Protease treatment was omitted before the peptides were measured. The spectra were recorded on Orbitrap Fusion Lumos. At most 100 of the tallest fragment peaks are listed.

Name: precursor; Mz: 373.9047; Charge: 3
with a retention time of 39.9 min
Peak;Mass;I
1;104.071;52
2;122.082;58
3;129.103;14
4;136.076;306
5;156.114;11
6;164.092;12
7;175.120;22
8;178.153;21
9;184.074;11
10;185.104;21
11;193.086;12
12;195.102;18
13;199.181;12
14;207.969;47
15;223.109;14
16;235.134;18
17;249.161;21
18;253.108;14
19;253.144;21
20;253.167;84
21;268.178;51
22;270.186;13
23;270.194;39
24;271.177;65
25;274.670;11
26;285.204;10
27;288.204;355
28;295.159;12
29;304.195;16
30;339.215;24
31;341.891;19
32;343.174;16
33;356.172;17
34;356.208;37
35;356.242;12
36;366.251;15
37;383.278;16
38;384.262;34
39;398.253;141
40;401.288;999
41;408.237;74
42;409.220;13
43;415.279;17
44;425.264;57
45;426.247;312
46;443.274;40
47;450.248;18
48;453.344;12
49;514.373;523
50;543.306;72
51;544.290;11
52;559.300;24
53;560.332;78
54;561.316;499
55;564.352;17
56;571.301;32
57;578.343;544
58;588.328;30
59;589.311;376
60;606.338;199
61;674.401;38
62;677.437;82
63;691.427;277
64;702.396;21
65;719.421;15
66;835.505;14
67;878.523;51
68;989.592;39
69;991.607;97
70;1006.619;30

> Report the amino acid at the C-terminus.
It is leucine or isoleucine (L/I).

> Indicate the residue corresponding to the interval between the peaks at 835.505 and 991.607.
The gap amounts to 156.102; the matching residue is arginine (R) at residue mass 156.101.

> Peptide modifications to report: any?
No modification to report.

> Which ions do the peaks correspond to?
mz,ion
136.076,immonium Y
268.178,b2-NH3
270.194,y2-H2O
271.177,y2-NH3
285.204,b2
288.204,y2
295.159,b5-NH3++
356.242,b3
383.278,y3-H2O
384.262,y3-NH3
401.288,y3
415.279,a4
425.264,b4-H2O
426.247,b4-NH3
443.274,b4
514.373,y4
578.343,a5
588.328,b5-H2O
589.311,b5-NH3
606.338,b5
677.437,y5
691.427,a6
702.396,b6-NH3
719.421,b6
835.505,y7
991.607,y8

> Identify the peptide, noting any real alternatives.
KRASYILRL (very high, 99%)